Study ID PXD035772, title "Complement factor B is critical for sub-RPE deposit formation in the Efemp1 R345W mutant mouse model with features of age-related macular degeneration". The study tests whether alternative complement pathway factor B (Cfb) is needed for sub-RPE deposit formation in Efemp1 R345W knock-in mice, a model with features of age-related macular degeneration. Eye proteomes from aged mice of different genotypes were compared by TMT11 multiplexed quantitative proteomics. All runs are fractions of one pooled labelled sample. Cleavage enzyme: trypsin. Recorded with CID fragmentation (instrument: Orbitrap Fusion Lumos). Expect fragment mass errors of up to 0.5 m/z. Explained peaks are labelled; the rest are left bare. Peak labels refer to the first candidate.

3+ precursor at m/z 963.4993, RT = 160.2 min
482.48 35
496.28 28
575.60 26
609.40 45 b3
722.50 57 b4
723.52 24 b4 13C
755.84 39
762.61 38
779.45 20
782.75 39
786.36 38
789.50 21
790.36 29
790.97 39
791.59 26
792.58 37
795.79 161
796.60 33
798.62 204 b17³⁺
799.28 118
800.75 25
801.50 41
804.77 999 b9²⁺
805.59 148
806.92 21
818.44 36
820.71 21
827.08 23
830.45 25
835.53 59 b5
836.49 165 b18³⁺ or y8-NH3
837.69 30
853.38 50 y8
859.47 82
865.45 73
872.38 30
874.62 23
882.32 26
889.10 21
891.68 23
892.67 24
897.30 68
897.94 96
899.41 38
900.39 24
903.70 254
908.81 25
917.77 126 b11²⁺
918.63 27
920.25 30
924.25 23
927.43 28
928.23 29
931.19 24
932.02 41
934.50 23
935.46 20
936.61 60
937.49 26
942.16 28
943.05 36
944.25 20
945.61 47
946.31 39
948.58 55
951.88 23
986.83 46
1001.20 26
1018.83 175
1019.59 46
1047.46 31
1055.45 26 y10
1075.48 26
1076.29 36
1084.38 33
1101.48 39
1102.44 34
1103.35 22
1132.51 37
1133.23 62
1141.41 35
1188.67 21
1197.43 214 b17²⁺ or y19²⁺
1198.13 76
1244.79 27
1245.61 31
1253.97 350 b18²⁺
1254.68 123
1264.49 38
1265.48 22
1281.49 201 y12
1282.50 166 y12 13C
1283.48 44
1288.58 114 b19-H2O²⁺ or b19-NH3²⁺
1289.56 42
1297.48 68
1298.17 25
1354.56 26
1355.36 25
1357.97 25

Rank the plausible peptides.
{"[+229.1629]-EHIIIQWTK[+229.1629]PESDGGNEISNY": "confident"}

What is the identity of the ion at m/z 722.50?
m/z 722.50 is identified as b4, representing the first 4 residues (EHII), charge 1+.

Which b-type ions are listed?
b3, b4, b5, b9, b11, b17 and b18.